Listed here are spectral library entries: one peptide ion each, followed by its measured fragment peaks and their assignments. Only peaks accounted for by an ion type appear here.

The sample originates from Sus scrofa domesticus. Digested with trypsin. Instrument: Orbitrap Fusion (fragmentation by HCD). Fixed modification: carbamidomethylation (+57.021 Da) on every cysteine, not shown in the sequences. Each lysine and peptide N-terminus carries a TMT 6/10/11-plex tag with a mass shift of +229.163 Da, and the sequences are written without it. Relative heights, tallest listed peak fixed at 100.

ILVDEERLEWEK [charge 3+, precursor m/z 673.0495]
159.091; 14% [Imm-W]
230.170; 100% [whole tag]
315.259; 23% [a1]
343.254; 37% [b1]
376.275; 54% [y1]
456.338; 23% [b2]
505.318; 16% [y2]
545.316; 13% [y6^2]
609.838; 23% [y7^2]
670.432; 31% [b4]
691.397; 18% [y3]
820.439; 16% [y4]
837.951; 11% [y11^2]
Confidence: 98%

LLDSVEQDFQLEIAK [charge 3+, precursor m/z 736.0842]
101.071; 7% [Imm-Q]
102.055; 9% [Imm-E]
120.081; 50% [Imm-F]
230.170; 57% [whole tag]
343.254; 6% [b1]
376.275; 100% [y1]
447.312; 34% [y2]
456.339; 6% [b2]
560.396; 19% [y3]
571.364; 10% [b3]
658.395; 14% [b4]
757.465; 24% [b5]
802.524; 9% [y5]
886.506; 25% [b6]
1129.591; 16% [b8]
Confidence: 99%

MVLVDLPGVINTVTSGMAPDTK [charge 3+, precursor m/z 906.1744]
155.082; 17% [int(PG)]
169.097; 7% [int(AP)]
173.128; 9% [int(TV-28)]
201.123; 11% [int(TV)]
216.097; 8% [int(NT)]
228.134; 8% [int(IN)]
229.118; 7% [int(DL)]
230.170; 57% [whole tag]
254.150; 16% [int(PGV)]
367.234; 7% [int(LPGV)]
376.276; 66% [y1]
460.280; 14% [b2]
477.324; 61% [y2]
573.365; 18% [b3]
592.352; 8% [y3]
672.433; 18% [b4]
689.404; 93% [y4]
760.441; 30% [y5]
787.460; 88% [b5]
891.478; 11% [y6]
900.543; 100% [b6]
948.502; 22% [y7]
1035.536; 14% [y8]
1054.617; 27% [b8]
1136.581; 19% [y9]
1153.684; 29% [b9]
1266.768; 9% [b10]
Confidence: 99%